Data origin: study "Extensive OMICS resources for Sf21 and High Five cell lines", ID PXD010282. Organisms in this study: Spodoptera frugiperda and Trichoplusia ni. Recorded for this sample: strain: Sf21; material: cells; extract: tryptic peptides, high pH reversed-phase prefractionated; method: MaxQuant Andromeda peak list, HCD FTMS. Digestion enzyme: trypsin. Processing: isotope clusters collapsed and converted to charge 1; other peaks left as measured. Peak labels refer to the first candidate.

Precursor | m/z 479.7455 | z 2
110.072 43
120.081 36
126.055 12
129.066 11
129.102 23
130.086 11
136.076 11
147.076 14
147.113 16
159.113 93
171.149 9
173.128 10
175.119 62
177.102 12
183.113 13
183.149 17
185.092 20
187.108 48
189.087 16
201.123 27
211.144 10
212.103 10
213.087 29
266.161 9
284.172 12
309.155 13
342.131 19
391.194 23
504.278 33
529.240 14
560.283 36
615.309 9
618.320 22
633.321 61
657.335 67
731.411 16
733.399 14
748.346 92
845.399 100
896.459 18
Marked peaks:
- 175.12: y1
- 391.19: y3
- 504.28: y4
- 633.32: y5
- 748.35: y6
- 845.40: y7
- 211.14: b2
- 615.31: y5-H2O
- 183.15: a2
- 342.13: internal-PDE
Top candidate: IPDEITDR
Estimated confidence: 99%
Other candidates: n/a
Modifications: none
Calculated monoisotopic mass: 957.4767 Da
Precursor mass error: -0.3 ppm
Bonds covered: 6 of 7
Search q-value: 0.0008
Measured neutral mass: 957.476 Da
Residues whose order the peaks leave open: T6-D7